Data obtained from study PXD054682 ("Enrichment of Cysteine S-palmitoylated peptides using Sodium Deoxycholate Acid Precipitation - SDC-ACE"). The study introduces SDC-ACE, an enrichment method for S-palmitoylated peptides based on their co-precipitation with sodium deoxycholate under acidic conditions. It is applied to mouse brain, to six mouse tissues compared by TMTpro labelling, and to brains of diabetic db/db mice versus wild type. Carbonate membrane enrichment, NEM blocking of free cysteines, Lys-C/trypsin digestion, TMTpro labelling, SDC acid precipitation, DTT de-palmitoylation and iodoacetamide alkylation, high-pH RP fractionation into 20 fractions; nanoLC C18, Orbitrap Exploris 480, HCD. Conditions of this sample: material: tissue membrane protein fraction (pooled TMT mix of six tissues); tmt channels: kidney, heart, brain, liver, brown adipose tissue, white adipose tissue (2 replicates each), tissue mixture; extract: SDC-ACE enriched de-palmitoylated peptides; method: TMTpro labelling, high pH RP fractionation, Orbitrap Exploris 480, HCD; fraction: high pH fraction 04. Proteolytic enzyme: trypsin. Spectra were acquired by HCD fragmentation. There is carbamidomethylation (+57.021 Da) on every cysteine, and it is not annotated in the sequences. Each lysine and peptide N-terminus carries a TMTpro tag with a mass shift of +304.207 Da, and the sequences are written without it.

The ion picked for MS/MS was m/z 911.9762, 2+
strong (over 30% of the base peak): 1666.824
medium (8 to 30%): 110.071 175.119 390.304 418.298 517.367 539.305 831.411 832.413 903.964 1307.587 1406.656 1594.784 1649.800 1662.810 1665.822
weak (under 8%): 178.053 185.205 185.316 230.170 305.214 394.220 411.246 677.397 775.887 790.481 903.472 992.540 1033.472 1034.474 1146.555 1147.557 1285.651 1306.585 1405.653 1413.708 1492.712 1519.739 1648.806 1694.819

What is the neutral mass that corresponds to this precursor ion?
Evaluating 2 × (m/z − 1.00728) gives 1821.938 Da.

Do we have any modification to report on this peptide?
No.

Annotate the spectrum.
y1 at 175.119; y3 at 411.246; y4 at 539.305; y6 at 831.411; y8 at 1033.472; y9 at 1146.555; y10 at 1306.585; y11 at 1405.653; b1 at 418.298; b2 at 517.367; b3 at 677.397; b4 at 790.481; b6 at 992.540; y3-NH3 at 394.220; a1 at 390.304; imm(H) at 110.071; intact tag at 305.214; y6 13C at 832.413

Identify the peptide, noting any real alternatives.
LVCISDYEQHVR, probability 0.99